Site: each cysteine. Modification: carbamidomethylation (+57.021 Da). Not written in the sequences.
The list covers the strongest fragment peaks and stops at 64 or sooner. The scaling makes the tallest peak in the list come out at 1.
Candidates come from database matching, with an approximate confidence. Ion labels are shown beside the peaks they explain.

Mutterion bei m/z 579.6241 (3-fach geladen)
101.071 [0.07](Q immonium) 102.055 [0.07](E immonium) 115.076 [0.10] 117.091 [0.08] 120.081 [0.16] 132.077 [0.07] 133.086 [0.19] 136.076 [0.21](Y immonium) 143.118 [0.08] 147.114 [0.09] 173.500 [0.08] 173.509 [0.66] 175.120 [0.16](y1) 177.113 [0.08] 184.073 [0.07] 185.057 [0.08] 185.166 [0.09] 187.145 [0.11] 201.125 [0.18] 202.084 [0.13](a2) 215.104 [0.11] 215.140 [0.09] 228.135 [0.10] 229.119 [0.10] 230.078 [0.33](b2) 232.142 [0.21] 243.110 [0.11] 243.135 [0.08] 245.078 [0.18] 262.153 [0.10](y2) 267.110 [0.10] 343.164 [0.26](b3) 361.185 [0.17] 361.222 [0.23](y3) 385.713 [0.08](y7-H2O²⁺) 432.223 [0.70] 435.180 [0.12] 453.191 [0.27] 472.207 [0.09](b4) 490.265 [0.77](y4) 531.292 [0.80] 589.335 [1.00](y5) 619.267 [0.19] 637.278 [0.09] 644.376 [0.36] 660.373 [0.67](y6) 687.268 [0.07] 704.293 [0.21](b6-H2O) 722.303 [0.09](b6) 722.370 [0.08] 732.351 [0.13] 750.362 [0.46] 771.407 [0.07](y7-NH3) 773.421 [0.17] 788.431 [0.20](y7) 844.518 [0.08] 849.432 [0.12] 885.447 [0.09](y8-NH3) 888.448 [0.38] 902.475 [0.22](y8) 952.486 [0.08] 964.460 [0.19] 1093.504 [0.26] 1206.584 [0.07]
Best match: NDLESYLNQAVEVSR
Confidence: 0.99
Modifications: none
Molecular formula: C73H117N21O28
Calculated mass: 1735.8377 Da
Precursor error: +7.3 ppm
Matched intensity: 39%
Backbone bonds with an ion: 12 of 14
Taxon: Saccharomyces cerevisiae

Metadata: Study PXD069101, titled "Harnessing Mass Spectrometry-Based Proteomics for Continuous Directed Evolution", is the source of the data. Sample: Saccharomyces cerevisiae. Sample conditions: method: nano C18 LC, Orbitrap Fusion DDA, label-free. Peptides were produced with trypsin as the protease. Fragmentation was carried out by HCD.